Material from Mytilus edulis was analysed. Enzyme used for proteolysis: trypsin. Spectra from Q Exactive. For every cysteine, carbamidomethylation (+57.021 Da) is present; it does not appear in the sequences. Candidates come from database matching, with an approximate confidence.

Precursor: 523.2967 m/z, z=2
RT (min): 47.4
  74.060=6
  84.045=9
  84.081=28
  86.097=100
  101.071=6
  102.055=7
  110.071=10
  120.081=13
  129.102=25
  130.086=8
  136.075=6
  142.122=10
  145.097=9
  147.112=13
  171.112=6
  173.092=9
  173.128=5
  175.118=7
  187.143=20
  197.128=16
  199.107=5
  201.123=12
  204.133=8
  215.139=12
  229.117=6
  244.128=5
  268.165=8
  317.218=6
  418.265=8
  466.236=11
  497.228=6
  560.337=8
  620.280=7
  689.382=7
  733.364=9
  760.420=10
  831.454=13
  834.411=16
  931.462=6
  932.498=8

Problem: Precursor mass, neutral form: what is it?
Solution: Take the m/z, subtract 1.00728, multiply what remains by 2, and you get 1044.579 Da.

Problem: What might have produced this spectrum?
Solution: ITAAEAATIGK
ID confidence: 99%

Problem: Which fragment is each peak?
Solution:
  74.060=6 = immonium T
  84.045=9 = immonium E-H2O
  84.081=28 = immonium K-NH3
  86.097=100 = immonium L/I
  101.071=6 = unassigned
  102.055=7 = immonium E
  110.071=10 = unassigned
  120.081=13 = unassigned
  129.102=25 = y1-H2O
  130.086=8 = y1-NH3
  136.075=6 = unassigned
  142.122=10 = unassigned
  145.097=9 = int TA-CO
  147.112=13 = y1
  171.112=6 = int IG
  173.092=9 = int TA
  173.128=5 = unassigned
  175.118=7 = unassigned
  187.143=20 = a2
  197.128=16 = b2-H2O
  199.107=5 = unassigned
  201.123=12 = unassigned
  204.133=8 = y2
  215.139=12 = b2
  229.117=6 = unassigned
  244.128=5 = int TAA
  268.165=8 = b3-H2O
  317.218=6 = y3
  418.265=8 = y4
  466.236=11 = unassigned
  497.228=6 = unassigned
  560.337=8 = y6
  620.280=7 = unassigned
  689.382=7 = y7
  733.364=9 = unassigned
  760.420=10 = y8
  831.454=13 = y9
  834.411=16 = unassigned
  931.462=6 = unassigned
  932.498=8 = y10

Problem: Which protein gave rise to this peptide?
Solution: Profilin (MEDL_16690, A0A8S3R2W4), residues 190 to 200.

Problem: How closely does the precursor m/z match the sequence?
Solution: The mass error is -2.6 ppm, as the calculated m/z is 523.2980.

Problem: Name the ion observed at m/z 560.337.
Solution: The ion y6 gives the peak at m/z 560.337; it corresponds to the last 6 residues (AATIGK), charge 1+.